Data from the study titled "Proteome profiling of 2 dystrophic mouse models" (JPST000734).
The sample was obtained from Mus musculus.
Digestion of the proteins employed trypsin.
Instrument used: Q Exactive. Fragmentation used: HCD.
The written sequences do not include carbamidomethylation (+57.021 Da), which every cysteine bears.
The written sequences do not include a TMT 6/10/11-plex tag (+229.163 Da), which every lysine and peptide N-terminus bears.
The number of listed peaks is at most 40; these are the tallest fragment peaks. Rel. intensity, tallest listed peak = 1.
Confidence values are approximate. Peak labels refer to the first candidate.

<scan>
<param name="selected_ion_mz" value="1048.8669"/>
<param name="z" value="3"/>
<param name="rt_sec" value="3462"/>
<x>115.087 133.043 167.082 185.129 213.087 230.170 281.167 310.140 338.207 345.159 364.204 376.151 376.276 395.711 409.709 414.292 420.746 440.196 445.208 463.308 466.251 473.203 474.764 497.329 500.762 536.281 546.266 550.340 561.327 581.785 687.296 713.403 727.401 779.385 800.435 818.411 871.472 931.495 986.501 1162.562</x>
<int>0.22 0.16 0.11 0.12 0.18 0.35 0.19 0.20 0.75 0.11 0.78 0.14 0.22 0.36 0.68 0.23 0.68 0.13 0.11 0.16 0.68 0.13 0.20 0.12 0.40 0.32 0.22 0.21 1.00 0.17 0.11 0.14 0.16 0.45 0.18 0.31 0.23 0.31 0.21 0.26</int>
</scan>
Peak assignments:
133.043 → immonium C(cam)
230.170 → cleaved tag
310.140 → internal PPD
345.159 → internal LCA
376.151 → internal PDY
376.276 → y1+
414.292 → b2+
463.308 → y2+
473.203 → internal PPDY
497.329 → b3-CH4SO+
550.340 → y3+
561.327 → b3+
687.296 → internal PPDYVD
713.403 → y4+
779.385 → y12++
800.435 → y5+
818.411 → b5+
871.472 → y6+
931.495 → b6+
986.501 → y7+
1162.562 → b8+
Interpretation: IAM[Oxidation]PCLCAIAGALPPDYVDASYSSK, probability 99%
Theoretical neutral mass: 3143.5747 Da
Precursor mass error: +1.3 ppm
Bonds covered: 13 of 24
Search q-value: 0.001
From protein: Ryanodine receptor 1 (Ryr1, E9PZQ0)
Residues: 2699-2723
Organism: Mus musculus
Observed mass: 3143.579 Da